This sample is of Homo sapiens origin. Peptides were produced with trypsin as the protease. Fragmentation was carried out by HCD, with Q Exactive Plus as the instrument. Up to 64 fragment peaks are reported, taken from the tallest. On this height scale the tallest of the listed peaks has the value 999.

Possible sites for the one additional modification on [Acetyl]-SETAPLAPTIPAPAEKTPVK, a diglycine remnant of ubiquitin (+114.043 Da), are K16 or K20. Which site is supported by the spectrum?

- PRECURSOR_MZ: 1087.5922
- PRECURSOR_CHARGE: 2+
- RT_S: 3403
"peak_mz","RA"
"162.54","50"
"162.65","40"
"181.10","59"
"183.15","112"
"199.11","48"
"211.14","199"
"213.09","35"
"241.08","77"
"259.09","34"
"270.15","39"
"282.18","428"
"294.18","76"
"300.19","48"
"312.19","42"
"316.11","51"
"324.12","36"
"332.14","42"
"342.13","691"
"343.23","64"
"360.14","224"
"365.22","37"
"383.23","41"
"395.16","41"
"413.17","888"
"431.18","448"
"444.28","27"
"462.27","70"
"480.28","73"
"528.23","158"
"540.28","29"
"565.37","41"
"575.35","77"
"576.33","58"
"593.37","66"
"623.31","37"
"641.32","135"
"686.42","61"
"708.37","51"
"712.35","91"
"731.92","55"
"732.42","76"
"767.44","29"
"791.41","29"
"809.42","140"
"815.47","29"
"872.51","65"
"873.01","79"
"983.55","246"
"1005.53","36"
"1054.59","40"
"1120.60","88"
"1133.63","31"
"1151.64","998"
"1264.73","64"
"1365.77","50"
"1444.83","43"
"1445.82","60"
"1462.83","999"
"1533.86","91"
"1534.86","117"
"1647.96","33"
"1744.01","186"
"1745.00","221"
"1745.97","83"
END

Ion evidence (y3 at 343.23 and y4 at 444.28) fits K16, not K20. Site: K16. Peptide: [Acetyl]-SETAPLAPTIPAPAEK[GG]TPVK.

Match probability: 0.99
Peak labels: 181.10 (PT-H2O internal), 183.15 (PL-CO internal), 199.11 (PT internal), 211.14 (PL internal), 241.08 (b2-H2O), 259.09 (b2), 270.15 (TAP internal), 282.18 (APL internal), 294.18 (PTI-H2O internal), 312.19 (PTI internal), 332.14 (a3), 342.13 (b3-H2O), 343.23 (y3), 360.14 (b3), 383.23 (TAPL internal), 413.17 (b4-H2O), 431.18 (b4), 444.28 (y4), 480.28 (PLAPT internal), 528.23 (b5), 540.28 (PAEK[GG] internal), 576.33 (y10²⁺), 593.37 (PLAPTI internal), 623.31 (b6-H2O), 641.32 (b6), 686.42 (y5), 708.37 (PAPAEK[GG] internal), 712.35 (b7), 731.92 (y13²⁺), 767.44 (y14²⁺), 809.42 (b8), 815.47 (y6), 872.51 (y16²⁺), 873.01 (y16²⁺ M+1), 983.55 (y8), 1005.53 (b10-H2O), 1054.59 (y9), 1120.60 (b11), 1133.63 (y10-H2O), 1151.64 (y10), 1264.73 (y11), 1365.77 (y12), 1444.83 (y13-H2O), 1445.82 (y13-NH3), 1462.83 (y13), 1533.86 (y14), 1534.86 (y14 M+1), 1744.01 (y16)